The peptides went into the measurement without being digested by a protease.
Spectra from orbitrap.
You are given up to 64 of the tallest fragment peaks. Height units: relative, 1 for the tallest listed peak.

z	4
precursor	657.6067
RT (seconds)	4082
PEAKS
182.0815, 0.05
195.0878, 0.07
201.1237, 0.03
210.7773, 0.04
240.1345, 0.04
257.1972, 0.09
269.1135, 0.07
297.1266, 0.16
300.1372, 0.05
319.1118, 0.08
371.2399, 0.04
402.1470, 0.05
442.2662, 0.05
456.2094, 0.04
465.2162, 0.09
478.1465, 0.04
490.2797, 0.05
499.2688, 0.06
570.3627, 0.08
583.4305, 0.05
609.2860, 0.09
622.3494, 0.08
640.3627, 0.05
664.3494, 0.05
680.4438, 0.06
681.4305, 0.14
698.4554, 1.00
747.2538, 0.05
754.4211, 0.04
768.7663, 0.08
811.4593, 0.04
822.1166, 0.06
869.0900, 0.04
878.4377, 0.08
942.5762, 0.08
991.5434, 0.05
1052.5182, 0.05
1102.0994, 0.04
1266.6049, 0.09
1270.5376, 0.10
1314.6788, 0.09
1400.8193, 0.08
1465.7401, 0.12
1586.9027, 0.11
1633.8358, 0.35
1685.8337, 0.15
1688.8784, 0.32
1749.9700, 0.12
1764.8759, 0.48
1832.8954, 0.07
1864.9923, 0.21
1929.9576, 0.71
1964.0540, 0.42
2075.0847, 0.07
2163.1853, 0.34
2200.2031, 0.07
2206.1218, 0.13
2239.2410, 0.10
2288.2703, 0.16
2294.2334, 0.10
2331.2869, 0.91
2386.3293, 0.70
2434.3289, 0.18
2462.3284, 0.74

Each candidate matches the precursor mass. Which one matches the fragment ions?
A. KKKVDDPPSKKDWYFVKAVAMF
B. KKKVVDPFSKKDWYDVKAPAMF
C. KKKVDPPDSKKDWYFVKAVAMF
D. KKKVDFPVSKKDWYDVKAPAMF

Selected: B, KKKVVDPFSKKDWYDVKAPAMF. How many b and y ions match? 5 for A, 19 for B, 4 for C and 15 for D.

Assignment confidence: very strong
Fragment annotation: [(240.1345, "internal-APA"), (257.1972, "b2"), (297.1266, "y2"), (300.1372, "internal-PAM"), (442.2662, "internal-KVVD"), (465.2162, "y4"), (583.4305, "b5"), (664.3494, "y6"), (680.4438, "b6-H2O"), (681.4305, "b6-NH3"), (698.4554, "b6"), (878.4377, "y8"), (942.5762, "b8"), (1400.8193, "b12"), (1586.9027, "b13"), (1685.8337, "y14"), (1749.9700, "b14"), (1832.8954, "y15"), (1864.9923, "b15"), (1929.9576, "y16"), (1964.0540, "b16"), (2163.1853, "b18"), (2331.2869, "b20"), (2434.3289, "a21"), (2462.3284, "b21")]